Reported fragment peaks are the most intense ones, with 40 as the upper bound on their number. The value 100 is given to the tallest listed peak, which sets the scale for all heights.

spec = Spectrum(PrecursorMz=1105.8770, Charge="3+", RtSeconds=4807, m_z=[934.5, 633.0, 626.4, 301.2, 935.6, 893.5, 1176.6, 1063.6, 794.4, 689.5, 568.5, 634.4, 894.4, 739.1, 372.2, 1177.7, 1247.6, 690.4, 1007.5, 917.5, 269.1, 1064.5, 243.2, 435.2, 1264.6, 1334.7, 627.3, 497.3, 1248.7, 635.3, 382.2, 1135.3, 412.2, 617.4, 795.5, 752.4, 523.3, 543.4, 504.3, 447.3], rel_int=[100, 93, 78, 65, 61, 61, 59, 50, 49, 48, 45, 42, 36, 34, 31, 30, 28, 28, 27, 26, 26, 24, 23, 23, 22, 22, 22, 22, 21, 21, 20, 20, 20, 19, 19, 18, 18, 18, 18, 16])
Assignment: [Carbamidomethyl]-NPIDEPAVNQELVYGVDASAIEPFFNQPGK
ID confidence: moderate
Assigned peaks: 269.1 (b2+) | 301.2 (y3+) | 382.2 (b3+) | 412.2 (y4-NH3+) | 447.3 (b8++) | 497.3 (b4+) | 504.3 (b9++) | 543.4 (y5+) | 568.5 (b10++) | 626.4 (b5+) | 627.3 (b5+ M+1) | 633.0 (b11++) | 689.5 (b12++) | 690.4 (y6+) | 739.1 (b13++) | 794.4 (b7+) | 795.5 (b7+ M+1) | 893.5 (b8+) | 894.4 (b8+ M+1) | 917.5 (y8-NH3+) | 934.5 (y8+) | 935.6 (y8+ M+1) | 1007.5 (b9+) | 1063.6 (y9+) | 1064.5 (y9+ M+1) | 1176.6 (y10+) | 1177.7 (y10+ M+1) | 1247.6 (y11+ or b11-NH3+) | 1264.6 (b11+) | 1334.7 (y12+)

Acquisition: The sample was taken from Exaiptasia diaphana. Enzymatic digestion was performed using trypsin. Data were collected with HCD fragmentation on Orbitrap Fusion Lumos. MS2 resolution: low (0.5 m/z tolerance).